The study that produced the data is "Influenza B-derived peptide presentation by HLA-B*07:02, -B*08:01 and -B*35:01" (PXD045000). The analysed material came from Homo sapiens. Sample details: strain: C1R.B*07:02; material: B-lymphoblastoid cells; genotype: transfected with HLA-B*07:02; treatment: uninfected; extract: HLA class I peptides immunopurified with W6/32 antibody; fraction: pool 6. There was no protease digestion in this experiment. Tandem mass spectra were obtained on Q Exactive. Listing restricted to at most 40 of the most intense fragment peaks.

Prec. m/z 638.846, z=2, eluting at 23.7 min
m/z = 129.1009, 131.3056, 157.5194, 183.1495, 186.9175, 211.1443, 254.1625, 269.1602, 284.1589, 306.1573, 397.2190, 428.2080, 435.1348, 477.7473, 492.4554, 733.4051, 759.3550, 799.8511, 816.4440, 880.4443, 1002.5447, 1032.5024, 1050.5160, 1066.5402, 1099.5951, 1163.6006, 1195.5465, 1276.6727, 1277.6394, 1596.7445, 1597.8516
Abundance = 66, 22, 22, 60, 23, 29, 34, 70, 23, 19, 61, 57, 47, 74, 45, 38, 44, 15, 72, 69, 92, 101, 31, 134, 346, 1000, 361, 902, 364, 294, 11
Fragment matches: 269.16 = y2 +HL, 397.22 = y4 +GA, 733.41 = y7 +KAH, 880.44 = y8 +M(+15.99), 1066.54 = y10 +SV, 1163.60 = y11 +P, 211.14 = b2 +IP, 816.44 = y8-CH4SO, 1002.54 = y10-CH4SO, 1099.60 = y11-CH4SO, 183.15 = a2, 1276.67 = precursor, 284.16 = internal-PSV
Suggested sequence: IPSVM(+15.99)KAHGAHL, confident, 99%
Modifications: oxidation on M5; Theoretical neutral mass: 1275.6758 Da; Intensity explained: 64%; Backbone bonds with an ion: 6 of 11; Source protein: HEAT repeat-containing protein 5B (HEATR5B, Q9P2D3); Species: Homo sapiens; Precursor neutral mass: 1275.677 Da